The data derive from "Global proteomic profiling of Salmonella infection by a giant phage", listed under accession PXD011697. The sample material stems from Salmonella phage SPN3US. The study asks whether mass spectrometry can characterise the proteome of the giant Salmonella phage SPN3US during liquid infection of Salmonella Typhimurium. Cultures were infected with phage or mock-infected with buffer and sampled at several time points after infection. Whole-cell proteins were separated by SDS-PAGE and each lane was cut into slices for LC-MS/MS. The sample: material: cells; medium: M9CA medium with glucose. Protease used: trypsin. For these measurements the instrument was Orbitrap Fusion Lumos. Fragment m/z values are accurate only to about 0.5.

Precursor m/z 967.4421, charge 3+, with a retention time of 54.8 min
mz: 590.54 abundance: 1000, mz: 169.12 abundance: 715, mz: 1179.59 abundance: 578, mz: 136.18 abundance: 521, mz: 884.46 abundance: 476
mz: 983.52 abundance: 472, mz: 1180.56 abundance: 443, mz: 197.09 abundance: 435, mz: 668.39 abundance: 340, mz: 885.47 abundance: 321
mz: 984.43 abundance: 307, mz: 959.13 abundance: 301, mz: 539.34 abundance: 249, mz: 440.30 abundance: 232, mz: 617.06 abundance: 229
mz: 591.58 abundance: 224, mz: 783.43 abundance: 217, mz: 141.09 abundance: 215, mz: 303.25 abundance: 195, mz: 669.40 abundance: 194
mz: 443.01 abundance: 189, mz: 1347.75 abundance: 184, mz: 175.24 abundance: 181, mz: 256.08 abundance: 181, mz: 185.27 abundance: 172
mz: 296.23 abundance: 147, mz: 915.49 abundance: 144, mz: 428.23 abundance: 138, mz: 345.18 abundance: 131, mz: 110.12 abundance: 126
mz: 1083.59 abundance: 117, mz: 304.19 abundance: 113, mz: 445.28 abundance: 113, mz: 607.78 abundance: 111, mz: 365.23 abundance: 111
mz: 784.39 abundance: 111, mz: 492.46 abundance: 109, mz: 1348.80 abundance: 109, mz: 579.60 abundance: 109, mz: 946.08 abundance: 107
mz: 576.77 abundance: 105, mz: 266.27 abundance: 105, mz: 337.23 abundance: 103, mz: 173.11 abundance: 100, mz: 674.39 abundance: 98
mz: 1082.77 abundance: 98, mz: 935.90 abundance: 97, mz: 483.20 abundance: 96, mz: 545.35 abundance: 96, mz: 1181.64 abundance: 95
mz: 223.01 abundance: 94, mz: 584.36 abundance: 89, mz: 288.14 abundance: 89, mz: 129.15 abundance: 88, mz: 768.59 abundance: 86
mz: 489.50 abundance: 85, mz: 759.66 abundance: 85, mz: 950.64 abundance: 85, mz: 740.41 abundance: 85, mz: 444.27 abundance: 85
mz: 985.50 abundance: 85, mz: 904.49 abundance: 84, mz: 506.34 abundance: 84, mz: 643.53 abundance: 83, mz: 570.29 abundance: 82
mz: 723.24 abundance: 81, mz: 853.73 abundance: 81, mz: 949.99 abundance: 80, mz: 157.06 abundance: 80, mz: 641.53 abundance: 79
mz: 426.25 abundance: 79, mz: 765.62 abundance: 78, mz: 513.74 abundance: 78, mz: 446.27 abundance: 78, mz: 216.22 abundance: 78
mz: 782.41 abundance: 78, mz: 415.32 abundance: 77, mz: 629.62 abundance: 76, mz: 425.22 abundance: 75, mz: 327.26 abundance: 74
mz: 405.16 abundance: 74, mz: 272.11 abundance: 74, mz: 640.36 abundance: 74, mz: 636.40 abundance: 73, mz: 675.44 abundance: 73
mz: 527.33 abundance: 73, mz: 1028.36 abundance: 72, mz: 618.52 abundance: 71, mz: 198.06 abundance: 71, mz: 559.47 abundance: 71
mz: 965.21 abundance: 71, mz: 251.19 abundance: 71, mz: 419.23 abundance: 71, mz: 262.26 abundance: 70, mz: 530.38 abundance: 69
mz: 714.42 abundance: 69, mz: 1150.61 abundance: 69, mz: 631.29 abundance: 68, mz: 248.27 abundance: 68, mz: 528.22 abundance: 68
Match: VGN(deam)GDTGPNTGGM(ox)GAYSPAPVVTDEVHQR [40%]; another sequence or form [60%]
Measured neutral mass: 2899.304 Da
Assignments:
110.12 → imm(H)
129.15 → a2
136.18 → imm(Y)
175.24 → y1
272.11 → b3
303.25 → y2
426.25 → b5-H2O
440.30 → y3
444.27 → b5
492.46 → y8++
539.34 → y4
545.35 → b6
584.36 → b7-H2O
590.54 → y10++
607.78 → b14-H2O++
617.06 → b14++
643.53 → b15-H2O++
668.39 → y5
669.40 → y5 13C
674.39 → y12++
768.59 → b17-H2O++
783.43 → y6
784.39 → y6 13C
884.46 → y7
885.47 → y7 13C
915.49 → y27+++
950.64 → b21-H2O++
983.52 → y8
984.43 → y8 13C
1028.36 → b12
1179.59 → y10
1180.56 → y10 13C
1347.75 → y12
1348.80 → y12 13C